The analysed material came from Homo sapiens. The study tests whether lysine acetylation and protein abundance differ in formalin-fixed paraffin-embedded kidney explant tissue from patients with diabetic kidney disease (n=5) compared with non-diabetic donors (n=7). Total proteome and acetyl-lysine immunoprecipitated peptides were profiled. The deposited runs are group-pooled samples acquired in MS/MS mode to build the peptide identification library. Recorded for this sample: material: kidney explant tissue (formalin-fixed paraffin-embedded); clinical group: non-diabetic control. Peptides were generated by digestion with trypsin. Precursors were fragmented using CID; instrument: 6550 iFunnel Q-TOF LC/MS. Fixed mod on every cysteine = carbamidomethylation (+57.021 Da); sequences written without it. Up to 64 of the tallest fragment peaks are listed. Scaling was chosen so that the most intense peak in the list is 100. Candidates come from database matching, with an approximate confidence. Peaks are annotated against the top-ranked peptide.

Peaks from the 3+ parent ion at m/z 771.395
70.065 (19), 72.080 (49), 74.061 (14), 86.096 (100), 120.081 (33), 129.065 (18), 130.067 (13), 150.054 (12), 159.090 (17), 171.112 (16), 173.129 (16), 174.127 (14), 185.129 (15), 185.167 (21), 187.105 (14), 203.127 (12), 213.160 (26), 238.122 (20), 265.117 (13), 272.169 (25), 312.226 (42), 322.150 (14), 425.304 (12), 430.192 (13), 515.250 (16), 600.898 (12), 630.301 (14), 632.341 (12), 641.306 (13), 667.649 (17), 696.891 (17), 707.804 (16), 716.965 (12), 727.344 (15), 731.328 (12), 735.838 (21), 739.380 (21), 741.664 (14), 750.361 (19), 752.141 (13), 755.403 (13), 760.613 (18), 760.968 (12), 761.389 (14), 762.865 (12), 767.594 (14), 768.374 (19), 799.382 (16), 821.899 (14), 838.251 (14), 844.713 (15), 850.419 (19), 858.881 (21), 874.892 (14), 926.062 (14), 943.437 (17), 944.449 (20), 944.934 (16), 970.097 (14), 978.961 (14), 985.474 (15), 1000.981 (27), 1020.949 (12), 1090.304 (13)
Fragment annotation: immonium L/I (86.096); immonium V (72.080); b3 (312.226); y20^2+ (1000.981); b2 (213.160); a2 (185.167); y19^2+ (944.449); y17^2+ (850.419); y1^2+ (74.061); y16^2+ (821.899); y7 (755.403); y2-NH3^2+ (130.067); b4 (425.304)
Interpretation: VLVIGMGN(+0.98)SGTDIAVEASHLAEK 0.35; else anything else 0.65